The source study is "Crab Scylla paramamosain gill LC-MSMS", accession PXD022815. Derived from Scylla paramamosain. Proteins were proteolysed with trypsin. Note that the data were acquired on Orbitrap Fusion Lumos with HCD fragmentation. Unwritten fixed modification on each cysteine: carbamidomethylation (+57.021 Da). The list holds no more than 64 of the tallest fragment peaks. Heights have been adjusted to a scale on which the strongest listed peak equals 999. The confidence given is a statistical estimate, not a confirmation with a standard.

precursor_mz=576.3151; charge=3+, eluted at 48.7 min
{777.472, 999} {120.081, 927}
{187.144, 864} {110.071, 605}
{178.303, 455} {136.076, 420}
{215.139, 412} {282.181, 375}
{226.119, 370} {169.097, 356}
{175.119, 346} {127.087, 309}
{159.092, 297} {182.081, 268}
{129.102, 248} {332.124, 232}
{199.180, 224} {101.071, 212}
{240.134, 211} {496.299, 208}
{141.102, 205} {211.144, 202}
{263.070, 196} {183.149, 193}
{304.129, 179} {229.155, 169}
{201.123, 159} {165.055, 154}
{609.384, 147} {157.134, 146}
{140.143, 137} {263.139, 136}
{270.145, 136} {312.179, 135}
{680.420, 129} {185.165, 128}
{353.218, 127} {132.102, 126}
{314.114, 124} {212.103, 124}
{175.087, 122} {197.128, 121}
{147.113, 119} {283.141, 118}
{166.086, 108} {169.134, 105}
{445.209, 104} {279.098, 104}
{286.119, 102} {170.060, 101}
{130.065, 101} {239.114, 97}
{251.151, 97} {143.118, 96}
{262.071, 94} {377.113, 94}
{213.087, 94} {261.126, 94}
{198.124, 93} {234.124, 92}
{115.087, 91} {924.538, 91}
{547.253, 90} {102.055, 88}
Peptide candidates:
1) TLLVDM[+15.9949]NFPAIAIHR 99%
Modified residues: oxidation on M6
Calculated monoisotopic mass: 1725.9236 Da
Error: -0.1 ppm
Intensity explained: 40%
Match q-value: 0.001
Organism: Scylla paramamosain
Measured neutral mass: 1725.923 Da
Order not shown by the fragments: T1-L2, L3-N7, A12-I13
Assignments:
H immonium: 110.071
F immonium: 120.081
y1: 175.119
a2: 187.144
b2-H2O: 197.128
b2: 215.139
internal PAI: 282.181
y2: 312.179
internal PAIA: 353.218
internal DM[+15.9949]N: 377.113
y4: 496.299
y5: 609.384
y6: 680.420
y7: 777.472
y8: 924.538